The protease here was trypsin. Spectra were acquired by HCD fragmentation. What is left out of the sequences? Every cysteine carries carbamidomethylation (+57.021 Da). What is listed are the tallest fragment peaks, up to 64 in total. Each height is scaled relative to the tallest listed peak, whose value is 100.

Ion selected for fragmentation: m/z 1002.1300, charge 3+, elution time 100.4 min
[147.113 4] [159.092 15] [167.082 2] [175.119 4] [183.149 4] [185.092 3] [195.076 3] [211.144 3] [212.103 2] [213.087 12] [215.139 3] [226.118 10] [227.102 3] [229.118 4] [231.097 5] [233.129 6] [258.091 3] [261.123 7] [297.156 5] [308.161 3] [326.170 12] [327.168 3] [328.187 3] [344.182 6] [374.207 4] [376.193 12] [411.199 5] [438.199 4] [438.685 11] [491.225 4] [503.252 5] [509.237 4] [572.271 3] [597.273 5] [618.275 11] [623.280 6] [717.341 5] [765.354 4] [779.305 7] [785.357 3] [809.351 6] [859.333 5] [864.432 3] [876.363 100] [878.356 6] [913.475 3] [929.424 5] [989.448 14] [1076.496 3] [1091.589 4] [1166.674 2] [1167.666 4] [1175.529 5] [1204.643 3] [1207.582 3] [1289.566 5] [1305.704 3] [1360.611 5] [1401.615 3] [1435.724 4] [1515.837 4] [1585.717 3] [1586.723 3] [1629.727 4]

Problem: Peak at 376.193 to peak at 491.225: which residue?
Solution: The match is aspartate (D): gap 115.032, residue mass 115.027.

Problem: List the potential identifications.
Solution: ETIFPYLEDVPDPQANWIPCQDSNR
Confidence: very strong

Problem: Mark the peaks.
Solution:
159.092: immonium W
175.119: y1
183.149: internal IP-CO
211.144: internal IP
213.087: b2-H2O
215.139: internal TI
226.118: internal PQ
231.097: b2
233.129: internal PY-CO
258.091: internal PC
261.123: internal PY
297.156: internal PQA
326.170: b3-H2O
344.182: b3
374.207: internal PYL
376.193: y3
411.199: internal PQAN
438.199: internal PDPQ
438.685: y7++
491.225: y4
503.252: internal PYLE
509.237: internal PDPQA
618.275: internal PYLED
623.280: internal PDPQAN
717.341: internal PYLEDV
779.305: y6
859.333: y7-NH3
876.363: y7
989.448: y8
1175.529: y9
1207.582: b10
1289.566: y10
1360.611: y11
1585.717: y13
1586.723: y13 iso1

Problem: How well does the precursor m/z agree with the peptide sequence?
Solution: From the calculated m/z, 1002.1309, an error of -0.9 ppm follows.